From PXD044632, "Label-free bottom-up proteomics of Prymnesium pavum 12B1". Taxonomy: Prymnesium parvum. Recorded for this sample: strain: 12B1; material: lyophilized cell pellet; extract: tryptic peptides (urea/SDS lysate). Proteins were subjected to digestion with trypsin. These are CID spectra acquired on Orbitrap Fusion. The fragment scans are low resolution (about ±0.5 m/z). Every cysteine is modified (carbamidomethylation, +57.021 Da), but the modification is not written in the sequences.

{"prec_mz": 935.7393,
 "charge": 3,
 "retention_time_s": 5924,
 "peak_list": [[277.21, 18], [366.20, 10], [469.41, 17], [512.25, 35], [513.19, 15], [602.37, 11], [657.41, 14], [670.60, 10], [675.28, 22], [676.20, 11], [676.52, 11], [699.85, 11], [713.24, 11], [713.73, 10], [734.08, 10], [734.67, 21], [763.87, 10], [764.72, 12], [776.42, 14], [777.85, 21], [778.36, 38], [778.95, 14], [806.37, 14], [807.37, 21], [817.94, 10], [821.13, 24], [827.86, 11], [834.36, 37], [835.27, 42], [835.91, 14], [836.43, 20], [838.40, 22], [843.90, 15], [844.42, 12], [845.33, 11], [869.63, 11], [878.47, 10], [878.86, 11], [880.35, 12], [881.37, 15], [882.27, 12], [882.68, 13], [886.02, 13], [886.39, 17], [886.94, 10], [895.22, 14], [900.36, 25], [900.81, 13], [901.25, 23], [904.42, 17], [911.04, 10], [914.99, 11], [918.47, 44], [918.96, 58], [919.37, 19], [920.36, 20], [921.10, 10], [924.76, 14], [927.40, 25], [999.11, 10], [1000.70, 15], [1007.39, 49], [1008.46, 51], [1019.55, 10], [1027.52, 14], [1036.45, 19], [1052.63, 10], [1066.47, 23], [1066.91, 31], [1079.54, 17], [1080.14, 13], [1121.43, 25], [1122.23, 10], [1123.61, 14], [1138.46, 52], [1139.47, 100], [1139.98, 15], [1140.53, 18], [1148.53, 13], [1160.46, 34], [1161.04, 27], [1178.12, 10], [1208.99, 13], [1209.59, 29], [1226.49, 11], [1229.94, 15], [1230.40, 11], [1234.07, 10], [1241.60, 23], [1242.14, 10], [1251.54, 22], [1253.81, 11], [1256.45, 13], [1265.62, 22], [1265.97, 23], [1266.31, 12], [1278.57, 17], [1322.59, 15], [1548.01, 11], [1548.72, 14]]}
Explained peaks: 1138.46 = y(9); 1008.46 = a(8); 1007.39 = y(8); 834.36 = b(13)++; 512.25 = y(4); 1121.43 = y(9)-NH3; 675.28 = y(5); 1251.54 = y(10); 777.85 = b(12)++; 920.36 = y(7); 1036.45 = b(8); 277.21 = b(2); 513.19 = y(4) M+1; 1000.70 = b(16)++; 806.37 = y(6); 1208.99 = y(19)++; 880.35 = b(7); 676.20 = y(5) M+1; 1122.23 = y(9)-NH3 M+1
Proposed peptide: IYIDM(+15.99)NNRPEEYLMSNMYYDSK
Reliability: 0.99
Mods: oxidation on M5 | Chemical formula: C122H181N29O41S3 | Theoretical neutral mass: 2804.2132 Da | Precursor mass error: -6.1 ppm | Explained intensity: 24% | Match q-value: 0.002 | From protein: Clathrin heavy chain (AB1Y20_005212, A0AB34J4Q6) | Position in protein: 283-304 | Organism: Prymnesium parvum | Observed mass: 2804.196 Da | Stretches of unproven order: I1-Y2, D4-N7, P9-Y12, Y19-K22